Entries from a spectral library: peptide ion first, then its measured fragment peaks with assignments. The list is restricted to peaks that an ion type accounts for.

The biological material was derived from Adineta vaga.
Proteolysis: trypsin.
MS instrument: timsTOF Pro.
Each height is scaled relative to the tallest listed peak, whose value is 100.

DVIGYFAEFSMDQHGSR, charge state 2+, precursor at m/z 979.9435
319.176 24% = y3
328.186 15% = b3
385.208 90% = b4
435.186 51% = internal AEFS
456.229 54% = y4
520.279 55% = a5
548.269 64% = b5
566.274 16% = y5-H2O
584.292 52% = y5
632.774 19% = y11++
677.334 20% = b6-H2O
695.337 71% = b6
699.318 66% = y6
706.305 39% = y12++
748.359 12% = b7-H2O
766.374 35% = b7
787.835 27% = y13++
816.351 78% = y14++
830.359 74% = y7
872.891 99% = y15++
895.422 51% = b8
917.391 83% = y8
970.935 50% = parent-H2O++
1064.460 97% = y9
1193.499 80% = y10
1264.534 100% = y11
1411.605 69% = y12
Certainty: 99%